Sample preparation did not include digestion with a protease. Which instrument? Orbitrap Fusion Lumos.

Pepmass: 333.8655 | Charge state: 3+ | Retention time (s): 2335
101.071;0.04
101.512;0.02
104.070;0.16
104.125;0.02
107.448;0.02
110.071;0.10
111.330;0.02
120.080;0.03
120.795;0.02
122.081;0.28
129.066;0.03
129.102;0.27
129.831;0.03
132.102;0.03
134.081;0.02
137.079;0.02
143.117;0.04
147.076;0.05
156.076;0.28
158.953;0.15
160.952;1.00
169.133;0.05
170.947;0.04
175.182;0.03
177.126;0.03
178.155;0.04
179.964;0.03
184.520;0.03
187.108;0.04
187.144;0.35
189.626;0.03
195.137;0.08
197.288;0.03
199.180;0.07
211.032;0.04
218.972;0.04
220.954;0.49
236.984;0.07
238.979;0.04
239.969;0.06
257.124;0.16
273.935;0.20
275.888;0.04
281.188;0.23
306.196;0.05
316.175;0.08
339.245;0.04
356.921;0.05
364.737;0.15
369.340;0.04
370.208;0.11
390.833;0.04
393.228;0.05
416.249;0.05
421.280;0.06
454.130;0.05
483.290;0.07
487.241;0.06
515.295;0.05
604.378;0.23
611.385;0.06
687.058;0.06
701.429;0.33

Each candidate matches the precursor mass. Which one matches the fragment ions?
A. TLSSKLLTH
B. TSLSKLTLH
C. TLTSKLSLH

A - TLSSKLLTH.

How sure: confident, 99%
Explained peaks:
mz,ion
110.071,Imm-H
129.066,y2++
156.076,y1
187.144,a2
257.124,y2
306.196,y5++
370.208,y3
393.228,y7++
483.290,y4
611.385,y5